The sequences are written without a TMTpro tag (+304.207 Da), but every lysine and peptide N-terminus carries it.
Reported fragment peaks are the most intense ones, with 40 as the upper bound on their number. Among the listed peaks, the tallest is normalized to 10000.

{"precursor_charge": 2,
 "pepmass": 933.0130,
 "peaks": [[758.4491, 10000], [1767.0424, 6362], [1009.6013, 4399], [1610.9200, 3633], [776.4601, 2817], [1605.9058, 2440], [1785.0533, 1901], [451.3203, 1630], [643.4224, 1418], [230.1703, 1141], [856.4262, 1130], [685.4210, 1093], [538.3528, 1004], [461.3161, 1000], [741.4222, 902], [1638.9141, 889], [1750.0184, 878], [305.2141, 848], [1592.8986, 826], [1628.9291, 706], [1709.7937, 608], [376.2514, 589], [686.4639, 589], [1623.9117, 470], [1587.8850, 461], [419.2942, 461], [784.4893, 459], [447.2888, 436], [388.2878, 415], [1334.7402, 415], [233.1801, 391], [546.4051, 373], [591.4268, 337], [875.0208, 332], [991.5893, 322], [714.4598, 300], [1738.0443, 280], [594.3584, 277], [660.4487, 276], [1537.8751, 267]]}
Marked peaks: intact tag 305.2141; y_1 451.3203; b_1 461.3161; y_2 538.3528; a_2 546.4051; b_3-H3PO4 643.4224; y_3 685.4210; b_4-H3PO4 758.4491; y_4 784.4893; b_4 856.4262; y_6-H2O 991.5893; y_6 1009.6013
Ranked matches: {"RIS(+79.97)DPQVFSK": 0.99}
PTMs: phosphorylation on S3
Calculated mass: 1864.0105 Da
Explained intensity: 45%
Protein match: Filamin A-interacting protein 1-like (FILIP1L, Q4L180)
Location: 789-798
Species: Homo sapiens
Measured neutral mass: 1864.011 Da
Order not shown by the fragments: I2-D4, P5-Q6

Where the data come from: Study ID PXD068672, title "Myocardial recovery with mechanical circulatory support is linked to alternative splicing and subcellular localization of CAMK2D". Organism of origin: Homo sapiens. Sample details: material: left ventricular myocardium. Proteins were proteolysed with trypsin. Instrument | Q Exactive HF-X. Multiply charged fragments may be listed at their singly charged m/z, since the data were charge-deconvoluted.